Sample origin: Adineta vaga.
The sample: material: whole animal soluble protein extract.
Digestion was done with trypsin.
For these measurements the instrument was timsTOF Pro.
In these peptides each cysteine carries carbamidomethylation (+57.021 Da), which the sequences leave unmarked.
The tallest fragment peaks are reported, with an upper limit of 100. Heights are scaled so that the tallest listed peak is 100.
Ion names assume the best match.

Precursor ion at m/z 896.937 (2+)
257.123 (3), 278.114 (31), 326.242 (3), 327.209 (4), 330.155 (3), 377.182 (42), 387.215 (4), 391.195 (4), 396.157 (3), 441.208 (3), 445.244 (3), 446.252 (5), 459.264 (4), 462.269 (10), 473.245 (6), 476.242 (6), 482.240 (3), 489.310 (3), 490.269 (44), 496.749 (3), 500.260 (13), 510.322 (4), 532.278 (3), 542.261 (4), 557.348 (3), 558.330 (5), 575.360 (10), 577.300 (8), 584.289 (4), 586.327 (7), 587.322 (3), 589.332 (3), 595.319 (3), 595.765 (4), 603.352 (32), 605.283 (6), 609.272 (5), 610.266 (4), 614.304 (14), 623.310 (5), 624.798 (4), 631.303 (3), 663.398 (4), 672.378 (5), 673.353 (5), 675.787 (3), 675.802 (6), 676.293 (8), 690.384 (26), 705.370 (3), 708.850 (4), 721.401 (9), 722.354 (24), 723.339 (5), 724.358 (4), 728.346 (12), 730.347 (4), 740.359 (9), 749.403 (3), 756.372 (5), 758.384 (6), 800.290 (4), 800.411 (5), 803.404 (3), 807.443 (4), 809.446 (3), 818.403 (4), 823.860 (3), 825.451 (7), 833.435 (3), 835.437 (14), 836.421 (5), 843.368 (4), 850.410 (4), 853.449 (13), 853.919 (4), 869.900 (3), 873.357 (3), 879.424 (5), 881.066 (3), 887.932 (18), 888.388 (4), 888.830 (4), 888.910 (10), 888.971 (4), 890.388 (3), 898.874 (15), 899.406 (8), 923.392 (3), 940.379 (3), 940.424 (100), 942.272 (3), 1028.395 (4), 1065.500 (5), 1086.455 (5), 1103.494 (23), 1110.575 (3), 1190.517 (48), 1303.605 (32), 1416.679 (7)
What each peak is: 278.114 b2; 377.182 b3; 462.269 a4; 473.245 b4-NH3; 490.269 b4; 500.260 y4; 575.360 a5; 586.327 b5-NH3; 595.765 y10(2+); 603.352 b5; 614.304 y5; 672.378 b6-H2O; 673.353 b6-NH3; 690.384 b6; 708.850 y12(2+); 728.346 y6; 758.384 y13(2+); 825.451 a7; 835.437 b7-H2O; 836.421 b7-NH3; 843.368 y7; 853.449 b7; 887.932 p-H2O(2+); 923.392 y8-NH3; 940.424 y8; 1086.455 y9-NH3; 1103.494 y9; 1190.517 y10; 1303.605 y11; 1416.679 y12
ID: YNVLLSYPDNNNPNR (98%)
Modifications: none
Elemental formula: C78H117N23O26
Monoisotopic mass: 1791.8540 Da
Explained intensity: 63%
Bonds covered: 10 of 14
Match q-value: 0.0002
Order not shown by the fragments: Y1-N2, N12-R15